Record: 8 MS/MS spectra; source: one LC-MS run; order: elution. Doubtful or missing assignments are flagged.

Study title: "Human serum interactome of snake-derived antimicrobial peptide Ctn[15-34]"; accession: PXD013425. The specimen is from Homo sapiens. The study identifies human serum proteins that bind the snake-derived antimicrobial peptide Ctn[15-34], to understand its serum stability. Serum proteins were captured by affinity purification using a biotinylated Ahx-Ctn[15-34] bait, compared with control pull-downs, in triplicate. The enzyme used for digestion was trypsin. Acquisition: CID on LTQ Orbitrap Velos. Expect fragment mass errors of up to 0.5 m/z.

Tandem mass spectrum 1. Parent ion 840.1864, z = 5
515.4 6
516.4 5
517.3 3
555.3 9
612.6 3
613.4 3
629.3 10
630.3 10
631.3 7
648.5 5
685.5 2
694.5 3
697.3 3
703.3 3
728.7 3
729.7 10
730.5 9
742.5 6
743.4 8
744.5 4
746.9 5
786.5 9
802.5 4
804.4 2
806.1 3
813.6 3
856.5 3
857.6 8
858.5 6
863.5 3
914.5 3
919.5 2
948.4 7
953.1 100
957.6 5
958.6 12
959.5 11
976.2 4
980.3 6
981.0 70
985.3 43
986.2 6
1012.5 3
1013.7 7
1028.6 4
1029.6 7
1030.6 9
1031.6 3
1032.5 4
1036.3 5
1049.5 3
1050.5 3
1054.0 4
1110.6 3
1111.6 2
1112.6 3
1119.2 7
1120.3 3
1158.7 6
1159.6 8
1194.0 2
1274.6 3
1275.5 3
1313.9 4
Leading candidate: FLEPFDIDDHQQVHC(+57.02)PYDQLQIYAN(+0.98)GKNIGEFC(+57.02)GK
P(correct): 65%
Other contenders: FLEPFDIDDHQQVHC(+57.02)PYDQLQIYANGKN(+0.98)IGEFC(+57.02)GK [15%]
Observed mass: 4195.896 Da
Fragment matches (best match):
515.4 6 ?
516.4 5 ?
517.3 3 ?
555.3 9 y(10) 2+
612.6 3 ?
613.4 3 ?
629.3 10 ?
630.3 10 ?
631.3 7 ?
648.5 5 ?
685.5 2 ?
694.5 3 ?
697.3 3 y(6)
703.3 3 ?
728.7 3 ?
729.7 10 y(13) 2+
730.5 9 ?
742.5 6 ?
743.4 8 ?
744.5 4 ?
746.9 5 ?
786.5 9 y(14) 2+
802.5 4 ?
804.4 2 ?
806.1 3 ?
813.6 3 ?
856.5 3 ?
857.6 8 ?
858.5 6 ?
863.5 3 ?
914.5 3 ?
919.5 2 ?
948.4 7 ?
953.1 100 ?
957.6 5 ?
958.6 12 ?
959.5 11 ?
976.2 4 ?
980.3 6 ?
981.0 70 b(16)-H2O 2+
985.3 43 ?
986.2 6 ?
1012.5 3 ?
1013.7 7 ?
1028.6 4 y(18) 2+
1029.6 7 ?
1030.6 9 ?
1031.6 3 ?
1032.5 4 ?
1036.3 5 ?
1049.5 3 ?
1050.5 3 ?
1054.0 4 ?
1110.6 3 ?
1111.6 2 ?
1112.6 3 ?
1119.2 7 ?
1120.3 3 ?
1158.7 6 y(20) 2+
1159.6 8 ?
1194.0 2 ?
1274.6 3 ?
1275.5 3 ?
1313.9 4 ?

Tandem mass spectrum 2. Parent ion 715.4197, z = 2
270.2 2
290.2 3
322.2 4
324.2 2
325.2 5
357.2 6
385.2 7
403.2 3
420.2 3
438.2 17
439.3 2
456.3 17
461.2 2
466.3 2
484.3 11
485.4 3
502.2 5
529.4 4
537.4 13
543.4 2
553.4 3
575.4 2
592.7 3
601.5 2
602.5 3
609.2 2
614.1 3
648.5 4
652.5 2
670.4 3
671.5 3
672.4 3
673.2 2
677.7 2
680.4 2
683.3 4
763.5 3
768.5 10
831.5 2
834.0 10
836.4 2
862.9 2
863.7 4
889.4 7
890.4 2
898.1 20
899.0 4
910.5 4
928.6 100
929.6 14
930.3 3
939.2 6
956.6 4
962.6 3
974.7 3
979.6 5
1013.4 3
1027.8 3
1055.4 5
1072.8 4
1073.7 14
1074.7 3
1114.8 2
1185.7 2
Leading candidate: SS(+27.99)LSVPYVIVPLK
P(correct): 35%
Other contenders: S(+27.99)SLSVPYVIVPLK [20%]; SSLS(+27.99)VPYVIVPLK [15%]; (+27.99)-SSLSVPYVIVPLK [15%]
Observed mass: 1428.825 Da
Fragment matches (best match):
270.2 2 ?
290.2 3 ?
322.2 4 ?
324.2 2 ?
325.2 5 ?
357.2 6 y(3)
385.2 7 b(4)-H2O
403.2 3 b(4)
420.2 3 ?
438.2 17 y(4)-H2O
439.3 2 ?
456.3 17 y(4)
461.2 2 ?
466.3 2 ?
484.3 11 b(5)-H2O
485.4 3 b(5)-H2O isotope
502.2 5 b(5)
529.4 4 ?
537.4 13 ?
543.4 2 ?
553.4 3 ?
575.4 2 ?
592.7 3 ?
601.5 2 ?
602.5 3 ?
609.2 2 ?
614.1 3 ?
648.5 4 ?
652.5 2 ?
670.4 3 ?
671.5 3 ?
672.4 3 ?
673.2 2 ?
677.7 2 ?
680.4 2 ?
683.3 4 ?
763.5 3 ?
768.5 10 ?
831.5 2 y(7)
834.0 10 ?
836.4 2 ?
862.9 2 ?
863.7 4 ?
889.4 7 ?
890.4 2 ?
898.1 20 ?
899.0 4 ?
910.5 4 ?
928.6 100 y(8)
929.6 14 y(8) isotope
930.3 3 ?
939.2 6 ?
956.6 4 b(9)-H2O
962.6 3 ?
974.7 3 b(9)
979.6 5 ?
1013.4 3 ?
1027.8 3 y(9)
1055.4 5 ?
1072.8 4 ?
1073.7 14 b(10)
1074.7 3 b(10) isotope
1114.8 2 ?
1185.7 2 ?

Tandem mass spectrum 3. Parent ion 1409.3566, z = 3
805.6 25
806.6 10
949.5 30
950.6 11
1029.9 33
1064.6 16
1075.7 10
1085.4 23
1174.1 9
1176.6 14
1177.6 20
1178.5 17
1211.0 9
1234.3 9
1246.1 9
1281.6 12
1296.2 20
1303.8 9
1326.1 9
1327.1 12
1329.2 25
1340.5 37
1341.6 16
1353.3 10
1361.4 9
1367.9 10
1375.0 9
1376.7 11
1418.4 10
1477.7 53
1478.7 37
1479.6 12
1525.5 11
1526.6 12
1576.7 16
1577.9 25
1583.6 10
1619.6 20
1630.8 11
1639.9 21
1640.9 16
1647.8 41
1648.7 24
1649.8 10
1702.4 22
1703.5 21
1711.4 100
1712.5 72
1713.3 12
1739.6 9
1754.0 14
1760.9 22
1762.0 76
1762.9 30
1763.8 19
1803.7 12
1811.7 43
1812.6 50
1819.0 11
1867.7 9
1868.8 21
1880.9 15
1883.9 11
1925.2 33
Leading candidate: LKHLIVTPSGC(+57.02)GEQN(+0.98)MIGMTPTVIAVHYLDETEQWEK
P(correct): 60%
Other contenders: LKHLIVTPSGC(+57.02)GEQ(+0.98)NMIGMTPTVIAVHYLDETEQWEK [35%]
Observed mass: 4225.048 Da
Fragment matches (best match):
805.6 25 b(7)
806.6 10 b(7) isotope
949.5 30 y(7)
950.6 11 y(7) isotope
1029.9 33 y(17) 2+
1064.6 16 y(8)
1075.7 10 ?
1085.4 23 b(20) 2+
1174.1 9 y(20) 2+
1176.6 14 ?
1177.6 20 y(9)
1178.5 17 y(9) isotope
1211.0 9 ?
1234.3 9 ?
1246.1 9 ?
1281.6 12 ?
1296.2 20 y(22) 2+
1303.8 9 ?
1326.1 9 ?
1327.1 12 ?
1329.2 25 y(35) 3+
1340.5 37 y(10)
1341.6 16 y(10) isotope
1353.3 10 ?
1361.4 9 ?
1367.9 10 ?
1375.0 9 ?
1376.7 11 ?
1418.4 10 ?
1477.7 53 y(11)
1478.7 37 y(11) isotope
1479.6 12 ?
1525.5 11 b(28) 2+
1526.6 12 ?
1576.7 16 y(12)
1577.9 25 ?
1583.6 10 ?
1619.6 20 y(28) 2+
1630.8 11 ?
1639.9 21 ?
1640.9 16 ?
1647.8 41 y(13)
1648.7 24 y(13) isotope
1649.8 10 ?
1702.4 22 ?
1703.5 21 ?
1711.4 100 y(30) 2+
1712.5 72 ?
1713.3 12 ?
1739.6 9 ?
1754.0 14 ?
1760.9 22 y(14)
1762.0 76 y(31) 2+
1762.9 30 ?
1763.8 19 ?
1803.7 12 ?
1811.7 43 y(32) 2+
1812.6 50 ?
1819.0 11 b(33) 2+
1867.7 9 ?
1868.8 21 ?
1880.9 15 ?
1883.9 11 ?
1925.2 33 ?

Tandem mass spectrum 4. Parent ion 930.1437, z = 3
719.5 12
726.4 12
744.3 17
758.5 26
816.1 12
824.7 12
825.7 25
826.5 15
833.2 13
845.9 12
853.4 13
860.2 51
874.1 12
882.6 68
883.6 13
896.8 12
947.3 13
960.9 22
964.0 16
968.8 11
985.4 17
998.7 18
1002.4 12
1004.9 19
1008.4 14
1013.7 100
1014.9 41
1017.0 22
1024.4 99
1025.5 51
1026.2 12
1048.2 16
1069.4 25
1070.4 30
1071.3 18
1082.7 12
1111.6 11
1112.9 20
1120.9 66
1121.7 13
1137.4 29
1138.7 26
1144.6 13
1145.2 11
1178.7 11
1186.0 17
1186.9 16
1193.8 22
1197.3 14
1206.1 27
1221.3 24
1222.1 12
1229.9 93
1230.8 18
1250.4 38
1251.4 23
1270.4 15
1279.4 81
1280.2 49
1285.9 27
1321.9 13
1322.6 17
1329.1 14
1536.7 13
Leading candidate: MVVSMTLGLHPWIANIDDTQYLAAK at M+1
P(correct): 75%
Other contenders: MVVSMTLGLHPWIANIDDTQ(+0.98)YLAAK [10%]
Observed mass: 2787.409 Da (M+1 peak)
Fragment matches (best match):
719.5 12 ?
726.4 12 ?
744.3 17 b(7)-H2O
758.5 26 ?
816.1 12 ?
824.7 12 ?
825.7 25 b(15) 2+
826.5 15 ?
833.2 13 ?
845.9 12 ?
853.4 13 ?
860.2 51 y(15) 2+
874.1 12 ?
882.6 68 b(16) 2+
883.6 13 ?
896.8 12 ?
947.3 13 ?
960.9 22 ?
964.0 16 ?
968.8 11 ?
985.4 17 ?
998.7 18 ?
1002.4 12 ?
1004.9 19 ?
1008.4 14 ?
1013.7 100 y(18) 2+
1014.9 41 ?
1017.0 22 ?
1024.4 99 y(9)
1025.5 51 y(9) isotope
1026.2 12 ?
1048.2 16 b(19) 2+
1069.4 25 b(10)
1070.4 30 y(19) 2+
1071.3 18 ?
1082.7 12 ?
1111.6 11 ?
1112.9 20 ?
1120.9 66 y(20) 2+
1121.7 13 ?
1137.4 29 y(10)
1138.7 26 ?
1144.6 13 ?
1145.2 11 ?
1178.7 11 ?
1186.0 17 y(21) 2+
1186.9 16 ?
1193.8 22 b(21) 2+
1197.3 14 ?
1206.1 27 ?
1221.3 24 ?
1222.1 12 ?
1229.9 93 y(22) 2+
1230.8 18 ?
1250.4 38 b(22) 2+
1251.4 23 ?
1270.4 15 ?
1279.4 81 y(23) 2+
1280.2 49 ?
1285.9 27 b(23) 2+
1321.9 13 ?
1322.6 17 y(12)
1329.1 14 ?
1536.7 13 b(14)

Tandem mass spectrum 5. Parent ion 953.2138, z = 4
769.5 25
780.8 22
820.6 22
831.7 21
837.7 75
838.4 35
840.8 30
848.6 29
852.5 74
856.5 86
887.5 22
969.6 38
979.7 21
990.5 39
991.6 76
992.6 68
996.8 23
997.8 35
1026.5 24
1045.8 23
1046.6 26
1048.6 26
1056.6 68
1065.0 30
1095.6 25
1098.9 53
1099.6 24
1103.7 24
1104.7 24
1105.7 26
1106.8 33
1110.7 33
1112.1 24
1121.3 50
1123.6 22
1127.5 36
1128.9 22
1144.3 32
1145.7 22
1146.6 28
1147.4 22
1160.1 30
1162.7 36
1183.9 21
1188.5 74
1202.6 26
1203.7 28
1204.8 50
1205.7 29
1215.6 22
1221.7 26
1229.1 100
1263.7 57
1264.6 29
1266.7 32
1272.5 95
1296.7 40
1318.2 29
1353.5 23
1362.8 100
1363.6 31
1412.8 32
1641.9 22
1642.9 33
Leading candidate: FATTFYQ(+0.98)HLADSKNDNDNIFLSPLSISTAFAMTK
P(correct): 35%
Other contenders: FATTFYQHLADSKN(+0.98)DNDNIFLSPLSISTAFAMTK [15%]; FATTFYQHLADSKNDN(+0.98)DNIFLSPLSISTAFAMTK [15%]; FATTFYQHLADSKNDNDN(+0.98)IFLSPLSISTAFAMTK [10%]
Observed mass: 3808.826 Da
Fragment matches (best match):
769.5 25 y(7)
780.8 22 ?
820.6 22 ?
831.7 21 ?
837.7 75 ?
838.4 35 ?
840.8 30 ?
848.6 29 ?
852.5 74 ?
856.5 86 y(8)
887.5 22 ?
969.6 38 y(9)
979.7 21 ?
990.5 39 ?
991.6 76 ?
992.6 68 ?
996.8 23 ?
997.8 35 ?
1026.5 24 ?
1045.8 23 ?
1046.6 26 ?
1048.6 26 ?
1056.6 68 y(10)
1065.0 30 ?
1095.6 25 ?
1098.9 53 b(19) 2+
1099.6 24 ?
1103.7 24 ?
1104.7 24 ?
1105.7 26 ?
1106.8 33 ?
1110.7 33 ?
1112.1 24 ?
1121.3 50 ?
1123.6 22 ?
1127.5 36 ?
1128.9 22 ?
1144.3 32 ?
1145.7 22 ?
1146.6 28 ?
1147.4 22 ?
1160.1 30 ?
1162.7 36 ?
1183.9 21 ?
1188.5 74 b(32) 3+
1202.6 26 ?
1203.7 28 ?
1204.8 50 ?
1205.7 29 ?
1215.6 22 ?
1221.7 26 ?
1229.1 100 b(21) 2+
1263.7 57 ?
1264.6 29 ?
1266.7 32 y(12)
1272.5 95 b(22) 2+
1296.7 40 b(11)
1318.2 29 ?
1353.5 23 ?
1362.8 100 ?
1363.6 31 ?
1412.8 32 ?
1641.9 22 ?
1642.9 33 ?

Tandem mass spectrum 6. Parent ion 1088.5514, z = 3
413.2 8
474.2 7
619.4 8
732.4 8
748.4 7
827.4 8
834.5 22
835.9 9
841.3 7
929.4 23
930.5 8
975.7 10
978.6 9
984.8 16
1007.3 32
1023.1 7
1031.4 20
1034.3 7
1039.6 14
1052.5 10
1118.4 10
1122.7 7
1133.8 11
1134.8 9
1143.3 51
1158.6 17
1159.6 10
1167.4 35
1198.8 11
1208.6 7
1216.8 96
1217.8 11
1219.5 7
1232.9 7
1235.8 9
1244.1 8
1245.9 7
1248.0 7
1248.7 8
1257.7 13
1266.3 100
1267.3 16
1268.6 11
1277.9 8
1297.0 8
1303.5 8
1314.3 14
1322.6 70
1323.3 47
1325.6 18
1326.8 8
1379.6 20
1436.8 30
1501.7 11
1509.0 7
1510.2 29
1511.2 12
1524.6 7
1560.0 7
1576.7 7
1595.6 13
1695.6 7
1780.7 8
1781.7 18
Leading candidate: DQ(+0.98)FNLIVFSTEATQWRPSLVPASAENVNK at M+1
P(correct): 90%
Bond coverage: 14 of 28
Observed mass: 3262.632 Da (M+1 peak)
Fragment matches:
413.2 8 ?
474.2 7 y(4)
619.4 8 b(5)
732.4 8 ?
748.4 7 ?
827.4 8 ?
834.5 22 y(15) 2+
835.9 9 ?
841.3 7 ?
929.4 23 y(9)
930.5 8 y(9) isotope
975.7 10 ?
978.6 9 b(8)
984.8 16 y(18) 2+
1007.3 32 y(27) 3+
1023.1 7 ?
1031.4 20 ?
1034.3 7 ?
1039.6 14 ?
1052.5 10 b(18)-H2O 2+
1118.4 10 b(19) 2+
1122.7 7 ?
1133.8 11 ?
1134.8 9 ?
1143.3 51 y(21) 2+
1158.6 17 b(20)-H2O 2+
1159.6 10 ?
1167.4 35 b(20) 2+
1198.8 11 ?
1208.6 7 ?
1216.8 96 y(22) 2+
1217.8 11 ?
1219.5 7 ?
1232.9 7 ?
1235.8 9 ?
1244.1 8 ?
1245.9 7 ?
1248.0 7 ?
1248.7 8 ?
1257.7 13 ?
1266.3 100 y(23) 2+
1267.3 16 ?
1268.6 11 ?
1277.9 8 ?
1297.0 8 ?
1303.5 8 ?
1314.3 14 ?
1322.6 70 y(24) 2+
1323.3 47 ?
1325.6 18 y(13)
1326.8 8 y(13) isotope
1379.6 20 y(25) 2+
1436.8 30 ?
1501.7 11 b(27) 2+
1509.0 7 ?
1510.2 29 y(27) 2+
1511.2 12 ?
1524.6 7 ?
1560.0 7 ?
1576.7 7 ?
1595.6 13 b(14)
1695.6 7 ?
1780.7 8 ?
1781.7 18 b(15)

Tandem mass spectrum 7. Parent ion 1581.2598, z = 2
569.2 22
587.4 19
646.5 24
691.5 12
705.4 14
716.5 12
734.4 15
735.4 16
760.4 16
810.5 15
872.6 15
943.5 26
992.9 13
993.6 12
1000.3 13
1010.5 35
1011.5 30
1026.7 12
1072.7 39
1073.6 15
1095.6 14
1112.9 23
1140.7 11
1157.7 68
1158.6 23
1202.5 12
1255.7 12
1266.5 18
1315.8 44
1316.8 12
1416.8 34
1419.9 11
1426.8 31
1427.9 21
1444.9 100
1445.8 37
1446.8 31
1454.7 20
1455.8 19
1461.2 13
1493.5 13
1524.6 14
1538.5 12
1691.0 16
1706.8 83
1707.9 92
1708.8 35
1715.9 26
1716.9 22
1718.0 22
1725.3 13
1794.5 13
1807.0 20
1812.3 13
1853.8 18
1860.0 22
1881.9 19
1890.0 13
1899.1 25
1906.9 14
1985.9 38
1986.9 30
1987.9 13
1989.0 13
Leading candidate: DVDKEFYLFPTVFDENESLLLEDN(+0.98)IR
P(correct): 60%
Other contenders: DVDKEFYLFPTVFDEN(+0.98)ESLLLEDNIR [10%]
Observed mass: 3160.505 Da
Fragment matches (best match):
569.2 22 b(5)-H2O
587.4 19 b(5)
646.5 24 ?
691.5 12 ?
705.4 14 ?
716.5 12 b(6)-H2O
734.4 15 b(6)
735.4 16 ?
760.4 16 y(6)
810.5 15 ?
872.6 15 ?
943.5 26 ?
992.9 13 ?
993.6 12 b(8)-NH3
1000.3 13 ?
1010.5 35 b(8)
1011.5 30 ?
1026.7 12 ?
1072.7 39 ?
1073.6 15 y(9)
1095.6 14 ?
1112.9 23 ?
1140.7 11 b(9)-NH3
1157.7 68 b(9)
1158.6 23 b(9) isotope
1202.5 12 y(10)
1255.7 12 ?
1266.5 18 ?
1315.8 44 ?
1316.8 12 ?
1416.8 34 y(23) 2+
1419.9 11 ?
1426.8 31 a(12)
1427.9 21 ?
1444.9 100 ?
1445.8 37 y(12)
1446.8 31 y(12) isotope
1454.7 20 b(12)
1455.8 19 b(12) isotope
1461.2 13 ?
1493.5 13 ?
1524.6 14 ?
1538.5 12 ?
1691.0 16 ?
1706.8 83 ?
1707.9 92 y(14)
1708.8 35 y(14) isotope
1715.9 26 ?
1716.9 22 b(14)
1718.0 22 b(14) isotope
1725.3 13 ?
1794.5 13 ?
1807.0 20 y(15)
1812.3 13 ?
1853.8 18 ?
1860.0 22 ?
1881.9 19 ?
1890.0 13 y(16)-H2O
1899.1 25 ?
1906.9 14 ?
1985.9 38 ?
1986.9 30 ?
1987.9 13 ?
1989.0 13 ?

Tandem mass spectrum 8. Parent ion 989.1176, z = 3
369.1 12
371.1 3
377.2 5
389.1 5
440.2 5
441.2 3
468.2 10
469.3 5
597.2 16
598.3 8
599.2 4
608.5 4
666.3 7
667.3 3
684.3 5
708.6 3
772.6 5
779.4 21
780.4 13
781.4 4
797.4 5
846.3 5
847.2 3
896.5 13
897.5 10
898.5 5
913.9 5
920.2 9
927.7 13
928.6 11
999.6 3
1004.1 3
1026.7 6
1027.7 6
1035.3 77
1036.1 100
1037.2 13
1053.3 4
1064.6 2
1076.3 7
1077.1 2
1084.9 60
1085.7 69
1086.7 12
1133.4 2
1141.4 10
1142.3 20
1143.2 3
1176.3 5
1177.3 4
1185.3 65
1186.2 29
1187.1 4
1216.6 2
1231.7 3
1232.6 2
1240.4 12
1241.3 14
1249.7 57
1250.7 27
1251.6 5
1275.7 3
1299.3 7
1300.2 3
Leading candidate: unknown
Observed mass: 2964.331 Da